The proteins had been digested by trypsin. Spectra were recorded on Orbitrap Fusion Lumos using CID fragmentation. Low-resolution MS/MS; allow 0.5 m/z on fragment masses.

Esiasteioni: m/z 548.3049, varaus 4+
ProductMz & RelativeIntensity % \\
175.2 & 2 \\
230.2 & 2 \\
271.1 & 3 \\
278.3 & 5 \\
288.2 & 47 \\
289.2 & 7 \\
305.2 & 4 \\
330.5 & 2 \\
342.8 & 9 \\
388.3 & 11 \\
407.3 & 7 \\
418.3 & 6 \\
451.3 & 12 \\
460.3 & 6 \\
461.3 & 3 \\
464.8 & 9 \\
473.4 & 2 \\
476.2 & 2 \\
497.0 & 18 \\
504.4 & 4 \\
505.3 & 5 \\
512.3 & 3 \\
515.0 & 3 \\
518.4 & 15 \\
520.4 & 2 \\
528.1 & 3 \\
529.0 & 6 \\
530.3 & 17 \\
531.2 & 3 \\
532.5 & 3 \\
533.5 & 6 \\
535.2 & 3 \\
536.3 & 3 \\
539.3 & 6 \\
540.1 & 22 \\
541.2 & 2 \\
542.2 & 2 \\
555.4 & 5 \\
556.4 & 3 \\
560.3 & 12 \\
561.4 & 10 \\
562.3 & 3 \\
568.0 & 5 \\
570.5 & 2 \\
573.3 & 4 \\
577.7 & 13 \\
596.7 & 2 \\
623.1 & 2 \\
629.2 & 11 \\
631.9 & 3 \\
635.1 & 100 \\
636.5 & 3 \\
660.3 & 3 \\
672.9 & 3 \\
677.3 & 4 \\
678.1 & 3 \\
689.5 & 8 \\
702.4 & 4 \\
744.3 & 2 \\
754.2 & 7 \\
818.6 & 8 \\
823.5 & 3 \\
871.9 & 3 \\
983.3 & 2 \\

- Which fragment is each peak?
  y1 175.2
y2 288.2
b3++ or y6-H2O++ 342.8
b1 418.3
y4 460.3
b5++ 464.8
b7+++ or y10-H2O+++ 497.0
b8+++ or y11-H2O+++ 540.1
y7++ 568.0
y5 573.3
b9+++ 577.7
y8++ 631.9
b11+++ 635.1
y9++ 689.5
y6 702.4
y11++ 818.6

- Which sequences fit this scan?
  (+304.21)-LHEEDQK(+304.21)EIGDLR (99%)

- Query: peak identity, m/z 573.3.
  It is y5 at m/z 573.3: the last 5 residues (IGDLR), charge 1+.

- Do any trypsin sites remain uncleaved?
  1 left uncut: after K7.

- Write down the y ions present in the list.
  y1, y2, y4, y5, y6, y7, y8, y9 and y11.

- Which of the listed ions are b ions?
  b1, b5, b9 and b11.